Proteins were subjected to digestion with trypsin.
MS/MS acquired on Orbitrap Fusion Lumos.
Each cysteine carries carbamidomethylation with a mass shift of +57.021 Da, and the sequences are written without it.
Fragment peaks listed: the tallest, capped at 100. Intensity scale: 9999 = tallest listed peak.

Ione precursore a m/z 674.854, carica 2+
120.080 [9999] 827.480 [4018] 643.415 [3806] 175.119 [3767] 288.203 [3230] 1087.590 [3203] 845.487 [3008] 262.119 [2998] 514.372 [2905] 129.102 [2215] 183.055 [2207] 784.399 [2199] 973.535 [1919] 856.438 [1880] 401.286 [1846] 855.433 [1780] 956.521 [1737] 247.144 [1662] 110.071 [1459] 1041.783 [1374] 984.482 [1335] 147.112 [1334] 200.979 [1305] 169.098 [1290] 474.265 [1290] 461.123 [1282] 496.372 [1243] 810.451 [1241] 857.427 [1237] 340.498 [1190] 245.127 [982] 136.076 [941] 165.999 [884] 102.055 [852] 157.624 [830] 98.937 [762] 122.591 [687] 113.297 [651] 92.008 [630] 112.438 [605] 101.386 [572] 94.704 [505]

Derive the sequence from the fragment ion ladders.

The precursor appears at m/z 674.854 with charge 2+; its neutral mass is 1347.693 Da.

From the C-terminus, the y series, with water plus one proton (19.018) as its origin:
y1 175.119: +156.101 = R
y2 288.203: +113.084 = L/I
y3 401.286: +113.083 = L/I
y4 514.372: +113.086 = L/I
y5 643.415: +129.043 = E
y? 845.487: +202.072 = possibly A + M, or D + S (order not shown)
y? 1087.590: +242.103 = possibly N + Q (order not shown)
What remains between the final y ion and the whole peptide (MH+)? 261.11 = possibly F + N (order not shown)

So far the sequence reads {261.11}{242.103}{202.072}ELLLR, with masses in place of the unread parts. L is written for L/I.

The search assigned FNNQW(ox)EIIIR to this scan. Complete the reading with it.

FN weighs 261.111, for the gap of 261.11.
NQ weighs 242.102, for the gap of 242.103.
W(ox) weighs 202.074, for the gap of 202.072.
Its calculated mass is 1347.694 Da, and the precursor gives 1347.693.

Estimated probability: 0.90
Marked peaks: 102.055 is imm E, 120.080 is imm F, 175.119 is y1, 262.119 is b2, 288.203 is y2, 401.286 is y3, 514.372 is y4, 643.415 is y5, 827.480 is y6-H2O, 845.487 is y6, 956.521 is y7-NH3, 1087.590 is y8